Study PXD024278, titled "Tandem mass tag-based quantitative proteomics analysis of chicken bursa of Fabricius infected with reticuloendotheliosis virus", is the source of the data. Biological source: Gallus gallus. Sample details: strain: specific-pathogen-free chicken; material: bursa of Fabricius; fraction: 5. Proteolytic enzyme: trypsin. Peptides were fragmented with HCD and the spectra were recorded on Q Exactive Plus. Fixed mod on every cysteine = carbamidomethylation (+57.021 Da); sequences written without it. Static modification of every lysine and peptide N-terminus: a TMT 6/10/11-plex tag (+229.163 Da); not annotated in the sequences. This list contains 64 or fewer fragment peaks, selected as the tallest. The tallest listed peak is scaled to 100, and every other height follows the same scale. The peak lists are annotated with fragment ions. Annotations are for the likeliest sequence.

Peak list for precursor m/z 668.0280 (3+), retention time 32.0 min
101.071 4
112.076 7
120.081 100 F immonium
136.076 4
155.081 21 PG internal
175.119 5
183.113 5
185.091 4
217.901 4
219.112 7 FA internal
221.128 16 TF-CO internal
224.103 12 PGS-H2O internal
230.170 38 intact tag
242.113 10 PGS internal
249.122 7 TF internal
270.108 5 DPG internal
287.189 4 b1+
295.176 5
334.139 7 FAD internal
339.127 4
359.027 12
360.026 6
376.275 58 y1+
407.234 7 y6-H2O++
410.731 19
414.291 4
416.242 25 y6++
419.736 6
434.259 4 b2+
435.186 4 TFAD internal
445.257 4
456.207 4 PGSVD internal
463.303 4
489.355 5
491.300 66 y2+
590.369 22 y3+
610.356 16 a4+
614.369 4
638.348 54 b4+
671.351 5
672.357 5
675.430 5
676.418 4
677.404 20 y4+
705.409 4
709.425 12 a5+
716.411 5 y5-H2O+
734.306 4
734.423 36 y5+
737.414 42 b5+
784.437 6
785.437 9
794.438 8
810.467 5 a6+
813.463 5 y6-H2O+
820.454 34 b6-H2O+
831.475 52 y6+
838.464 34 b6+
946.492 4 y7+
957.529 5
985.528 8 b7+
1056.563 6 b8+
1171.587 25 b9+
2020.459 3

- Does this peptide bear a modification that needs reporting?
  No reportable modification.

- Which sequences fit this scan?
  GFGFVTFADPGSVDK, 0.99

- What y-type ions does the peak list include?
  y1, y2, y3, y4, y5, y6 and y7.

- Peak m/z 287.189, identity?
  At m/z 287.189 the ion is b1+, which denotes the first residue (G), charge 1+.

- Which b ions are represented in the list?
  b1, b2, b4, b5, b6, b7, b8 and b9.

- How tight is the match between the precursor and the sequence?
  Error +0.4 ppm vs. calculated m/z 668.0277.